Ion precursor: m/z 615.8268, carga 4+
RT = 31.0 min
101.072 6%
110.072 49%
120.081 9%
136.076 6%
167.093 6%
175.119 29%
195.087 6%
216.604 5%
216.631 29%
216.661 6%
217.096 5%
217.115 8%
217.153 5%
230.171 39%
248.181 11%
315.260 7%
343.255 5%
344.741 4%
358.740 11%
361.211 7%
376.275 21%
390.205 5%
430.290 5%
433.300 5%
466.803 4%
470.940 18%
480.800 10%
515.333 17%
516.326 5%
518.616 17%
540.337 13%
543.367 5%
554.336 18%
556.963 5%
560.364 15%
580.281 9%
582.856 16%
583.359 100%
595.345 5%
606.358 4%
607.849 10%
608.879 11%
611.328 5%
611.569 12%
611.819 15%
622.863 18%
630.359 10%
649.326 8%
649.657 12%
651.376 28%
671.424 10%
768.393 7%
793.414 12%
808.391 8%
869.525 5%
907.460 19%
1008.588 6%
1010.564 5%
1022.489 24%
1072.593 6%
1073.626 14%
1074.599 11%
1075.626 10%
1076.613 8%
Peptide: [+229.1629]-K[+229.1629]EPFFHGHDNYDQLVR
Confidence: very strong, 99%
Close rivals: none in contention
Elemental formula: C107[13C]8H168N28[15N]2O30 | Precursor mass error: +1.2 ppm | Explained intensity: 46% | Bond coverage: 11 of 15
Fragment ions:
101.07: imm Q
110.07: imm H
120.08: imm F
136.08: imm Y
175.12: y1
230.17: intact tag
358.74: b2++
480.80: b4++
515.33: y4
518.62: b9+++
554.34: b5++
580.28: y9++
611.33: precursor-H2O++++
611.57: precursor-NH3++++
611.82: precursor-NH3++++ iso1
622.86: b6++
630.36: y5
649.33: b12+++
649.66: b12+++ iso1
651.38: b7++
793.41: y6
907.46: y7
1022.49: y8

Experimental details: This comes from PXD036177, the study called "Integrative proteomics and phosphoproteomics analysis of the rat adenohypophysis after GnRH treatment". Material from Rattus norvegicus was analysed. Recorded for this sample: material: adenohypophysis; multiplexed conditions: negative control and GnRH (gonadorelin) treated. Enzymatic digestion was performed using trypsin. Acquisition details: instrument Q Exactive HF, fragmentation HCD.